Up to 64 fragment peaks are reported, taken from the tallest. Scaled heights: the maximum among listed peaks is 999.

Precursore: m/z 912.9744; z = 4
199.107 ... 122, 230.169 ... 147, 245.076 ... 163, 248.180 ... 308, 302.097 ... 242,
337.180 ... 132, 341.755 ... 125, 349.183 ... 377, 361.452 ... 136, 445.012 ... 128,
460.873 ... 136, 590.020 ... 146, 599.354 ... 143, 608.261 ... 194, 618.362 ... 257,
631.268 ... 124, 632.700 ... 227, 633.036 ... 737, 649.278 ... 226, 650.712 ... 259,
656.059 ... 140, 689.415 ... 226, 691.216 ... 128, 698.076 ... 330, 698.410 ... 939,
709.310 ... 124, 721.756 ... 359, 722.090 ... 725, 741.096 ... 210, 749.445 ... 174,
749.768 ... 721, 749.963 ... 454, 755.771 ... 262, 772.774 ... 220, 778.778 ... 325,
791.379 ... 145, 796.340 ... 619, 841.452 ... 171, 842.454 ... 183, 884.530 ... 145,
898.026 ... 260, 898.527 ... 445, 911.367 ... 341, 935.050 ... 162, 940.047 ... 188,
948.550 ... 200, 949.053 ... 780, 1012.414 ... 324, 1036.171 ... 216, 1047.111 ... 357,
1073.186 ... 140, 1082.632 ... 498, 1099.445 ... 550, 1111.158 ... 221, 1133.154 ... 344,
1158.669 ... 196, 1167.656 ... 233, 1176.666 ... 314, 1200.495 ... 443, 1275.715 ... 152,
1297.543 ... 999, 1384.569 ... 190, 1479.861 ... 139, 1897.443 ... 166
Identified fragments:
y3: 349.183
y6: 608.261
y7: 709.310
y8: 796.340
y9: 911.367
y10: 1012.414
y11: 1099.445
y12: 1200.495
y13: 1297.543
y13 2+: 649.278
y14: 1384.569
b7 2+: 749.963
b10 2+: 898.527
b10 3+: 599.354
b11 2+: 949.053
b11 3+: 633.036
b13 2+: 1047.111
b13 3+: 698.410
b14 2+: 1082.632
b14 3+: 722.090
b15 2+: 1133.154
b15 3+: 755.771
b16 2+: 1176.666
b18 2+: 1275.715
b11-H2O 2+: 940.047
b16-H2O 2+: 1167.656
internal-TP: 199.107
tag ion: 230.169
Best candidate: [TMT6plex]-QEK[TMT6plex]PAEK[TMT6plex]PAETPVATSPTSTDSTSGDSSR
ID confidence: 99%
Alternative assignments: none close
Formula: C144[13C]12H257N38[15N]3O58; Calculated mass: 3647.8735 Da; Precursor mass error: -1.4 ppm; Intensity explained: 60%; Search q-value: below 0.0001; Protein match: UV excision repair protein RAD23 (RAD23B, A0ABI7WU66); Location: 145-173; Observed mass: 3647.868 Da; Stretches of unproven order: Q1-K7, P8-E10, P12-V13, S24-D26, S27-R29

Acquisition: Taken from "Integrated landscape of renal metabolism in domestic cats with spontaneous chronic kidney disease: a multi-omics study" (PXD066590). Sample origin: Felis catus. Conditions of this sample: material: kidney cortex. The protein sample was treated with trypsin for digestion. For these measurements the instrument was Orbitrap Fusion Lumos.